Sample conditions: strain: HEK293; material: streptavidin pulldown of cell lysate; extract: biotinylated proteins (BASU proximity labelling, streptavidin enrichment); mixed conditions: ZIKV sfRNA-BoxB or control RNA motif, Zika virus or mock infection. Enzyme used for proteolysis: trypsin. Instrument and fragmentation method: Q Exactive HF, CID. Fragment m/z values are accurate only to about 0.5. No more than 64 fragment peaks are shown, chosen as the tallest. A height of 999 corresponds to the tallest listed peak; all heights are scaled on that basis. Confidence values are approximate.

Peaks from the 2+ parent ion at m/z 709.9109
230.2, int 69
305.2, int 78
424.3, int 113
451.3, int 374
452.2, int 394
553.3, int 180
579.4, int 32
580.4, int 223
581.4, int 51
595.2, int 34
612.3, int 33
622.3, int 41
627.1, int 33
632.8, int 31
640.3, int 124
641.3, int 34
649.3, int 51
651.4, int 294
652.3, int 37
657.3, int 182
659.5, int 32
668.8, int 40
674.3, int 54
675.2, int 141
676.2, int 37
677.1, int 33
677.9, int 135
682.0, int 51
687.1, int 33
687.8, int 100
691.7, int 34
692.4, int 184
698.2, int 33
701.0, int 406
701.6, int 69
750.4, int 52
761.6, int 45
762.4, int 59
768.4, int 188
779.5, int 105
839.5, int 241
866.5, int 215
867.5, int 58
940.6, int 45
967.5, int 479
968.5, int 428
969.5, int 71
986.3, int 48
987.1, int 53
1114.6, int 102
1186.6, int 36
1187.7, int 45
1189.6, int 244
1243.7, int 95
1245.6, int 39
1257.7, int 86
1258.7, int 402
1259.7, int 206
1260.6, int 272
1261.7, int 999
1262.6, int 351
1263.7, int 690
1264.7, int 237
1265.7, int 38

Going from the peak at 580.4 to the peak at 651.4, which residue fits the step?
The step is 71.0; alanine (A) has residue mass 71.0 and matches it.

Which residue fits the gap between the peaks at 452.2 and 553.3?
The interval measures 101.1 and matches threonine (T), residue mass 101.0.

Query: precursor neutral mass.
1417.807 Da, where the mass equals 2 times (m/z − 1.00728).

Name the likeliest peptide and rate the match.
(tmtpro)-FTSQAEK(tmtpro) [0.99]

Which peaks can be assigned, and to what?
424.3 = a1+, 451.3 = y1+, 452.2 = b1+, 553.3 = b2+, 580.4 = y2+, 581.4 = y2+ isotope, 612.3 = a3+, 622.3 = b3-H2O+, 640.3 = b3+, 641.3 = b3+ isotope, 651.4 = y3+, 652.3 = y3+ isotope, 701.0 = precursor-H2O++, 750.4 = b4-H2O+, 761.6 = y4-H2O+, 762.4 = y4-NH3+, 768.4 = b4+, 779.5 = y4+, 839.5 = b5+, 866.5 = y5+, 867.5 = y5+ isotope, 940.6 = a6+, 967.5 = y6+

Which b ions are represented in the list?
b1, b2, b3, b4 and b5.

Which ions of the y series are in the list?
y1, y2, y3, y4, y5 and y6.